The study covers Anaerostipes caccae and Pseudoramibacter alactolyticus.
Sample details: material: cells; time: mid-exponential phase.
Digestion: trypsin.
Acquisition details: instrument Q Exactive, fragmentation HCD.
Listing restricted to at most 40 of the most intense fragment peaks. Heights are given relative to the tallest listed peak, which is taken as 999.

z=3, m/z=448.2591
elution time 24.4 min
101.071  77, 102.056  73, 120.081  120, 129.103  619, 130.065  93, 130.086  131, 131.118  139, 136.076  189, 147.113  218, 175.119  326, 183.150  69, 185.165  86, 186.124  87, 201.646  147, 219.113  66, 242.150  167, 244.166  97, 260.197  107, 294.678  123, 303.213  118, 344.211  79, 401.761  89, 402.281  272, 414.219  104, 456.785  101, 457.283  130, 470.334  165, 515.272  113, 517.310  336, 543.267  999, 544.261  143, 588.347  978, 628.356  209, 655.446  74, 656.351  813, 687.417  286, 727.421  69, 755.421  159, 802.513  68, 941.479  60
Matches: {"RAWELVADVKR": "near certain, 99%"}
Modifications: none
Formula: C60H99N19O16
Mass error: +2.8 ppm
Share of listed intensity explained: 63%
Cleavages seen: 8 of 10
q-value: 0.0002
Protein match: N-acylglucosamine-6-phosphate 2-epimerase (ANACAC_01612, B0MDG9)
Protein positions: 151-161
Species: Anaerostipes caccae
Assigned peaks: y1 175.119 | y2 303.213 | y3 402.281 | y3^2 201.646 | y4 517.310 | y5 588.347 | y5^2 294.678 | y6 687.417 | y6^2 344.211 | b3 414.219 | b4 543.267 | b5 656.351 | b6 755.421 | b8 941.479 | a4 515.272 | a5 628.356 | a6 727.421 | E immonium 102.056